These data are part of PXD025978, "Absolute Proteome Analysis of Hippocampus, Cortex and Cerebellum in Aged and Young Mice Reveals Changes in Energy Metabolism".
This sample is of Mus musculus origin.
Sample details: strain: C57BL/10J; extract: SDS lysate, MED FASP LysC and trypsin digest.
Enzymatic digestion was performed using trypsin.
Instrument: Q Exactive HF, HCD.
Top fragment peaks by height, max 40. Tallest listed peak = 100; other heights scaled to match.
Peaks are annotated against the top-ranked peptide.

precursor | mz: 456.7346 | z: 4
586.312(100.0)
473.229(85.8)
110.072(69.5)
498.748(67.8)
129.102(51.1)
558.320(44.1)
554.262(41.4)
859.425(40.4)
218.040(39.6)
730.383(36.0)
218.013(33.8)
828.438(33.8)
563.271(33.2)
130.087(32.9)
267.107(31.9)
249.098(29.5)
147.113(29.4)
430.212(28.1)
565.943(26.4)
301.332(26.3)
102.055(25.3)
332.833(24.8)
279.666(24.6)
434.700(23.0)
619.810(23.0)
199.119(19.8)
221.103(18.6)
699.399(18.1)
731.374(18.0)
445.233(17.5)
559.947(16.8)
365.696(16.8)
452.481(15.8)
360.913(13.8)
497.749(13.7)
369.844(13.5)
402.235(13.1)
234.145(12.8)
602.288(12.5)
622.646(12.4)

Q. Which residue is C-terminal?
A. Lysine, i.e. K.

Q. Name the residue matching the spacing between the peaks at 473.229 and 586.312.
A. The match is leucine or isoleucine (L/I): gap 113.083, residue mass 113.084.

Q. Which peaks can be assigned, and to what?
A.
y1 147.113
y2 234.145
y4 402.235
y7 730.383
y7++ 365.696
y8 859.425
y8++ 430.212
y9++ 498.748
y9+++ 332.833
y10++ 563.271
y11++ 619.810
b4 473.229
b5 586.312
b6 699.399
b7 828.438
b15+++ 559.947
y1-H2O 129.102
y1-NH3 130.087
y10-H2O++ 554.262
a4 445.233
a5 558.320
p-NH3++++ 452.481
int(EH-H2O) 249.098
int(EH) 267.107
immonium E 102.055
immonium H 110.072

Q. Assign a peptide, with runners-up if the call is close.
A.
1) QRGMIIEHEGDRPASK [confident, 99%]